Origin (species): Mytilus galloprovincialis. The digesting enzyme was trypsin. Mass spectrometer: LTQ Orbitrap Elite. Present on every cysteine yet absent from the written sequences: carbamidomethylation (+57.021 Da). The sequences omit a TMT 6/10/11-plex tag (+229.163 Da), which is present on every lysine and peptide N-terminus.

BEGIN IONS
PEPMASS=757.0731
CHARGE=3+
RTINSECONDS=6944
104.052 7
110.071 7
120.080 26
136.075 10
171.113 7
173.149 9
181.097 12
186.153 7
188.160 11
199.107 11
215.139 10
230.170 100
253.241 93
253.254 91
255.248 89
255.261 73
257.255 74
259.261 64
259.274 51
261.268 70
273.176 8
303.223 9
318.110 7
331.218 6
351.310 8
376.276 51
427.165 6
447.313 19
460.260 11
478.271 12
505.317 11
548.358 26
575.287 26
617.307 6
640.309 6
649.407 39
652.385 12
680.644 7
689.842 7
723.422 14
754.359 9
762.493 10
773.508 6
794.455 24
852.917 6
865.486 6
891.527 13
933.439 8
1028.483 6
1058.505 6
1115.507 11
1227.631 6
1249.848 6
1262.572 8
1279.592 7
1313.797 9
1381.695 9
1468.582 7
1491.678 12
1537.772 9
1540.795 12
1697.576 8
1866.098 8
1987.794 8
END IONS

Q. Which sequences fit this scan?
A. TEN(+0.98)GRGEASFVELTTAK (0.99)

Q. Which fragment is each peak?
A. 120.080 = imm F, 230.170 = tag ion, 303.223 = a(1), 331.218 = b(1), 376.276 = y(1), 447.313 = y(2), 460.260 = b(2), 548.358 = y(3), 575.287 = b(3), 640.309 = b(10)(2+), 649.407 = y(4), 689.842 = b(11)(2+), 754.359 = b(12)(2+), 762.493 = y(5), 852.917 = b(14)-17(2+), 891.527 = y(6), 1028.483 = b(8)-17, 1115.507 = b(9)-17, 1262.572 = b(10)-17

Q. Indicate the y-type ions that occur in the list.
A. y1, y2, y3, y4, y5 and y6.

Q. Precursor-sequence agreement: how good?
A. Calculated m/z 757.0741 implies an error of -1.3 ppm.

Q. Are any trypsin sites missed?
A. missed=1; after R5.

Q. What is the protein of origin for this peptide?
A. Neuronal cell adhesion molecule (MGAL_10B063327, A0A8B6CNK9), residues 996 to 1012.